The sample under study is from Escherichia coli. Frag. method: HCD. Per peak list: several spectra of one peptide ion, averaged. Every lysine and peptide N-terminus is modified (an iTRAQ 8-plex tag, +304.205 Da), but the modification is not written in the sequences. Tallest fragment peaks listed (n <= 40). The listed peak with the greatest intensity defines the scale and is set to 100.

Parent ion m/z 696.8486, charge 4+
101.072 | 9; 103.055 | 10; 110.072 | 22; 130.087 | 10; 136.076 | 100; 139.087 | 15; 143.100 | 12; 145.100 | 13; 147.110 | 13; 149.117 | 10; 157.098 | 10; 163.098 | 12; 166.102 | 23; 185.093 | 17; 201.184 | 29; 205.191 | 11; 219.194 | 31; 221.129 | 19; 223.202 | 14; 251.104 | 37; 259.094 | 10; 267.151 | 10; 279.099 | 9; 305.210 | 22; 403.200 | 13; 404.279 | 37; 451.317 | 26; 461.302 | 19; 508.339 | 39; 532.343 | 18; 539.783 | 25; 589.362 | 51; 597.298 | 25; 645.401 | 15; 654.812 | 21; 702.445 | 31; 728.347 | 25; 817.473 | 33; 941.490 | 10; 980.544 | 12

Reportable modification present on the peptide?
Yes. Modification(s): deamidation on N6 and deamidation on N13.

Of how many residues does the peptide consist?
20 residues in total.

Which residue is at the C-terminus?
K, lysine.

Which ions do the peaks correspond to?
{"imm(Y)": 136.076, "b4": 589.362, "y2": 508.339, "int. N(deam)Y-CO": 251.104, "b1": 404.279, "b6": 817.473, "b5": 702.445, "y1": 451.317, "y10^2+": 728.347, "y8^2+": 597.298, "y7^2+": 539.783, "cleaved tag": 305.210, "imm(H)": 110.072, "y9^2+": 654.812, "b2": 461.302, "b3": 532.343, "y3": 645.401, "b7": 980.544, "int. N(deam)Y": 279.099}

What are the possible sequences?
1. VGAGIN(deam)YTTFFDN(deam)GFNDHGK, probable, 95%

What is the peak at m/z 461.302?
m/z 461.302 is b2: the first 2 residues (VG), charge 1+.

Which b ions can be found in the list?
b1, b2, b3, b4, b5, b6 and b7.

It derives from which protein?
Outer membrane protein W (ompW, P0A915), residues 121 to 140.